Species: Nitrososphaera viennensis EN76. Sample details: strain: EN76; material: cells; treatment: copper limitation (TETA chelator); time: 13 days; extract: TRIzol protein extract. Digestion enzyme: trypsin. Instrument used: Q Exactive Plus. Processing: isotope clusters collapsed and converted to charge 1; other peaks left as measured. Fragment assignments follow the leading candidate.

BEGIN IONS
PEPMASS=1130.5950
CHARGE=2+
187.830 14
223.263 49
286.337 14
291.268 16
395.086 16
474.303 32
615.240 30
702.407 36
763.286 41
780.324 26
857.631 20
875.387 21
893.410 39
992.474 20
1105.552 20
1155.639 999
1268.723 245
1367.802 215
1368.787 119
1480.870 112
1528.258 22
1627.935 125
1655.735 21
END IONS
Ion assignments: y4 (474.303) | b7-H2O (615.240) | y6 (702.407) | b8-NH3 (763.286) | b8 (780.324) | b9-H2O (875.387) | b9 (893.410) | b10 (992.474) | b11 (1105.552) | y10 (1155.639) | y11 (1268.723) | y12 (1367.802) | y13 (1480.870) | y14 (1627.935)
Possible sequences:
1. DGSSNTAFIVIPQLDIDTVVR (prob. 90%)
Calculated mass: 2259.1747 Da | Matched intensity: 87% | Backbone bonds with an ion: 7 of 20 | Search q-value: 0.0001 | Organism: Nitrososphaera viennensis | Neutral mass: 2259.175 Da | Order not fixed by the main ion series: D1-A7, P12-D15, I16-D17, T18-R21